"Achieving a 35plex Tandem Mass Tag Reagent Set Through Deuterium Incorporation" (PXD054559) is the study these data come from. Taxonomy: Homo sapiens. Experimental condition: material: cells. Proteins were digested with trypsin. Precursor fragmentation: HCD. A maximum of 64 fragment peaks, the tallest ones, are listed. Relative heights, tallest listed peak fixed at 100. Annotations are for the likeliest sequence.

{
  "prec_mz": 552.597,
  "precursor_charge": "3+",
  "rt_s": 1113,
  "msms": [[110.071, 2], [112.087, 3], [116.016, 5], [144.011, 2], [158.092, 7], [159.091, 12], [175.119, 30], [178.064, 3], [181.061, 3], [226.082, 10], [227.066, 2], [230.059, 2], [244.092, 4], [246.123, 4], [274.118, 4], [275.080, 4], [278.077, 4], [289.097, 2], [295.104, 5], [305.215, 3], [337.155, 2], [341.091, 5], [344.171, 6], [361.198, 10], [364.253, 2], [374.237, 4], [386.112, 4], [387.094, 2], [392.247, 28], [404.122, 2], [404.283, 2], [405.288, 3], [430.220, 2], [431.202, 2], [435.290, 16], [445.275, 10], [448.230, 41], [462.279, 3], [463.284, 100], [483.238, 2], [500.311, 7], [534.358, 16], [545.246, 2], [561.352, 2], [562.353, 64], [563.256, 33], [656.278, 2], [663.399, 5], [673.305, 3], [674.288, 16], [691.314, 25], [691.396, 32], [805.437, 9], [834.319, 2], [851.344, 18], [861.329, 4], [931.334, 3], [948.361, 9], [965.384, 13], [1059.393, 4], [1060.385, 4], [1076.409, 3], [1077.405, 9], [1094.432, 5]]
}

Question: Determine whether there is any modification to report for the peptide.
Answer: Yes. To report: a TMTpro tag on the N-terminus and carbamidomethylation on C6.

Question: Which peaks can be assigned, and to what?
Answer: 175.12: y1 +R | 361.20: y2 +W | 448.23: y3 +S | 563.26: y4 +D | 691.31: y5 +Q | 851.34: y6 +C(+57.02) | 965.38: y7 +N | 1094.43: y8 +E | 392.25: b1 +(+304.21)-S | 463.28: b2 +A | 562.35: b3 +V | 691.40: b4 +E | 805.44: b5 +N | 158.09: y1-NH3 | 344.17: y2-NH3 | 430.22: y3-H2O | 431.20: y3-NH3 | 545.25: y4-H2O | 673.31: y5-H2O | 674.29: y5-NH3 | 337.16: y5-H2O++ | 834.32: y6-NH3 | 948.36: y7-NH3 | 1076.41: y8-H2O | 1077.41: y8-NH3 | 445.28: b2-H2O | 364.25: a1 | 435.29: a2 | 534.36: a3 | 663.40: a4 | 226.08: EN-H2O internal | 244.09: EN internal | 246.12: SW-CO internal | 274.12: SW internal | 275.08: NC(+57.02) internal | 289.10: C(+57.02)Q internal | 386.11: ENC(+57.02)-H2O internal | 404.12: ENC(+57.02) internal | 112.09: imm(R-NH3) | 159.09: imm(W) | 305.22: intact tag

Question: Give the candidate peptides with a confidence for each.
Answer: (+304.21)-SAVENC(+57.02)QDSWR (high, 99%)